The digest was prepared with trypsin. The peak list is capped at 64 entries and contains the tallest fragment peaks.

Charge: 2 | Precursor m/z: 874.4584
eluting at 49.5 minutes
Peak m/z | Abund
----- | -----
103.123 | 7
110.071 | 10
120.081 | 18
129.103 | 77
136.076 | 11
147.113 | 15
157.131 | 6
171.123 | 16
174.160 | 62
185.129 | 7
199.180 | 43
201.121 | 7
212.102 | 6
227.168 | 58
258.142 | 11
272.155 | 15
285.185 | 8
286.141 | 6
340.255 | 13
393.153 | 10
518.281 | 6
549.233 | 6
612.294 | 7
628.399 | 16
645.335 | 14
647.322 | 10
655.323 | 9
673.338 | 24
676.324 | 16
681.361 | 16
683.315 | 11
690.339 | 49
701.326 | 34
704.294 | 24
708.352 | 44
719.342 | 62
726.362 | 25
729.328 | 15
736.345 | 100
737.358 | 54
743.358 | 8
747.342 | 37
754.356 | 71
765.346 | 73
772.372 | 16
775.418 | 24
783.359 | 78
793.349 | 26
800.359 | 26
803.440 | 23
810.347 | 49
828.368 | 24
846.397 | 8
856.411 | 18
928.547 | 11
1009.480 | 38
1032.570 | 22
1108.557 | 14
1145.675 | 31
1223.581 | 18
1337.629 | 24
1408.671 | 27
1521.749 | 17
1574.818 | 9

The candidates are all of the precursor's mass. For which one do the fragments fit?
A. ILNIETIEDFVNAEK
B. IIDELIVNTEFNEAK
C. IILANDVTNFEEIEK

Select C (IILANDVTNFEEIEK).

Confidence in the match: 99%
Matched peaks: [(147.113, "y1"), (518.281, "y4"), (647.322, "y5"), (1009.480, "y8"), (1108.557, "y9"), (1223.581, "y10"), (612.294, "y10++"), (1337.629, "y11"), (1408.671, "y12"), (1521.749, "y13"), (340.255, "b3"), (129.103, "y1-H2O"), (258.142, "y2-H2O"), (199.180, "a2"), (120.081, "F immonium")]